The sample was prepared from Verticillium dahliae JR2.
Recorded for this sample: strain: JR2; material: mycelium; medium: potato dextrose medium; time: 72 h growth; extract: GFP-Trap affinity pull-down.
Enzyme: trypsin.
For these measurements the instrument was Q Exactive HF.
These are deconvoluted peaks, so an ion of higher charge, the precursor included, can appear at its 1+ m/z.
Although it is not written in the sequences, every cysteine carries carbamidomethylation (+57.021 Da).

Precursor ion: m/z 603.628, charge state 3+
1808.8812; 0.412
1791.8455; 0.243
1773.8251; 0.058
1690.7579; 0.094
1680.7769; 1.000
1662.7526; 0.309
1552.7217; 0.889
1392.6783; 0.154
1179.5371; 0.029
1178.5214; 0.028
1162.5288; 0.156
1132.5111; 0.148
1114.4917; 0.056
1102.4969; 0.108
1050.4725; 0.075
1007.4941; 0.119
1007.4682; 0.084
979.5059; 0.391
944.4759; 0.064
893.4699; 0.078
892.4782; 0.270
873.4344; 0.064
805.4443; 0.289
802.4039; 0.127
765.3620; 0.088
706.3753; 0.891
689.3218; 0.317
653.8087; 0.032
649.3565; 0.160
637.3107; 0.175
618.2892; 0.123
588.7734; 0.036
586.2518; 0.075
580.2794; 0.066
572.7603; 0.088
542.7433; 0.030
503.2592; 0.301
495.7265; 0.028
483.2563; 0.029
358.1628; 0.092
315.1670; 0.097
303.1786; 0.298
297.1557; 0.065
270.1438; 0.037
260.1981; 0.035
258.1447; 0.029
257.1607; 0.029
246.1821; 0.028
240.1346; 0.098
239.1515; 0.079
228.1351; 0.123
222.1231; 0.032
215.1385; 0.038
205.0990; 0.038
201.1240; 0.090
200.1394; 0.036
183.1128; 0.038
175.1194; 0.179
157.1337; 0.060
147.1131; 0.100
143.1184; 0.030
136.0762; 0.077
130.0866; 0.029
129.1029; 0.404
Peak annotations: no ion series assigned
Peptide call: unidentified
Precursor neutral mass: 1807.862 Da